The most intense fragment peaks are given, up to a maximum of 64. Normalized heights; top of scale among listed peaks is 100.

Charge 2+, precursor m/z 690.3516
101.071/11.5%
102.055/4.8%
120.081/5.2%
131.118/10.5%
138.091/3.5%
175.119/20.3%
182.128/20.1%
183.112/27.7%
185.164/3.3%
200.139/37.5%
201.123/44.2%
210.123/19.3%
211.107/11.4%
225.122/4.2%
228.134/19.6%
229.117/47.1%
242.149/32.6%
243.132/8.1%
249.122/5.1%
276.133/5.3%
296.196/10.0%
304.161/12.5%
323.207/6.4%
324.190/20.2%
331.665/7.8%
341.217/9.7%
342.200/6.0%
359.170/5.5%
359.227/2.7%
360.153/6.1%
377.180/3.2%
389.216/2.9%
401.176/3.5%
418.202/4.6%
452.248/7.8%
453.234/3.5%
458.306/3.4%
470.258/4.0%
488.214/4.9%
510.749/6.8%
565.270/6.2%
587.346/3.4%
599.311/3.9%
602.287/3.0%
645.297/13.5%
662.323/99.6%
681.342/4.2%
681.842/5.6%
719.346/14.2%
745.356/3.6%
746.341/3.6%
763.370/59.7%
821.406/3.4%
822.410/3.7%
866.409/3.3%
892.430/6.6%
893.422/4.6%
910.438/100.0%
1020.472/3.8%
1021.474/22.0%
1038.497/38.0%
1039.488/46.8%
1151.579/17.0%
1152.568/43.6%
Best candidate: QVIQ[Deamidated]FTPFNER
ID confidence: uncertain
Competing matches: Q[Deamidated]VIQFTPFNER, uncertain
Peaks accounted for (top candidate): y1 (175.119), y2 (304.161), y3 (418.202), y4 (565.270), y5 (662.323), y5²⁺ (331.665), y6 (763.370), y7 (910.438), y8 (1039.488), y9 (1152.568), b2 (228.134), b3 (341.217), b4 (470.258), y3-NH3 (401.176), y5-NH3 (645.297), y6-H2O (745.356), y6-NH3 (746.341), y7-H2O (892.430), y8-H2O (1021.474), b2-H2O (210.123), b2-NH3 (211.107), b3-H2O (323.207), b3-NH3 (324.190), b4-H2O (452.248), b4-NH3 (453.234), b5-H2O (599.311), a1 (101.071), a2 (200.139), prec-H2O²⁺ (681.342), prec-NH3²⁺ (681.842), int IQ[Deamidated] (243.132), int FT (249.122), int VIQ[Deamidated] (342.200), int PFN (359.170), int PFNE (488.214), imm E (102.055), imm F (120.081), y7-H2O iso1 (893.422)

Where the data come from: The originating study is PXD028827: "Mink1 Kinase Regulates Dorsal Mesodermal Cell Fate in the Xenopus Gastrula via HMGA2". This sample is of Xenopus tropicalis origin. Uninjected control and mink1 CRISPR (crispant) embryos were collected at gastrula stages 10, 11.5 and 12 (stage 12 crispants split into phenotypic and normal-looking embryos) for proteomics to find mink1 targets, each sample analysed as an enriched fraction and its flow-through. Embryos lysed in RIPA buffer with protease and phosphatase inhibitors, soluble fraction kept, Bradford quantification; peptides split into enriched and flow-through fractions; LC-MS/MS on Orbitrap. Sample conditions: material: whole embryo lysate, soluble fraction; genotype: wild type; treatment: uninjected control; time: stage 10. These spectra were measured on LTQ Orbitrap Elite.